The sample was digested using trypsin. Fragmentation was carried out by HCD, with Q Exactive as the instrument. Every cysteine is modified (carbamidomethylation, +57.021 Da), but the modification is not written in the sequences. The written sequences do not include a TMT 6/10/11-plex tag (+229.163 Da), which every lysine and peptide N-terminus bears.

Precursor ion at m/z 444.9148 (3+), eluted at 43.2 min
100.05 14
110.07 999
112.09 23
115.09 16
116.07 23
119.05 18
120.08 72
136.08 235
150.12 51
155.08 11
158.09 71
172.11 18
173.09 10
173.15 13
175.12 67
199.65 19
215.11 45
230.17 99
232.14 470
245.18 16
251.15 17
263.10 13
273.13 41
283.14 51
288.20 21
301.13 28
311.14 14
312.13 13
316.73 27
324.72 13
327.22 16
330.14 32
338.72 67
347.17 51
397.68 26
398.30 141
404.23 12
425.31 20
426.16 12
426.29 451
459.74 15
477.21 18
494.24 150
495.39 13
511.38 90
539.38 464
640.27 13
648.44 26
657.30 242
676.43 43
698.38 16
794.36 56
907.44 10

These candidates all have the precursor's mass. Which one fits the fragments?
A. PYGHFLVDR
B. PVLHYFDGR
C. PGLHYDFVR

Chosen: B (PVLHYFDGR).

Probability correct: 0.99
Interpreted peaks:
m/z 110.07: Imm-H
m/z 112.09: Imm-R-17
m/z 120.08: Imm-F
m/z 136.08: Imm-Y
m/z 158.09: y1-17
m/z 175.12: y1
m/z 215.11: y2-17
m/z 230.17: cleaved tag
m/z 232.14: y2
m/z 251.15: LH internal
m/z 263.10: FD internal
m/z 273.13: HY-28 internal
m/z 283.14: YF-28 internal
m/z 301.13: HY internal
m/z 311.14: YF internal
m/z 327.22: b1
m/z 330.14: y3-17
m/z 338.72: b4^2+
m/z 347.17: y3
m/z 397.68: y6^2+
m/z 398.30: a2
m/z 426.16: YFD internal
m/z 426.29: b2
m/z 477.21: y4-17
m/z 494.24: y4
m/z 511.38: a3
m/z 539.38: b3
m/z 640.27: y5-17
m/z 648.44: a4
m/z 657.30: y5
m/z 676.43: b4
m/z 794.36: y6
m/z 907.44: y7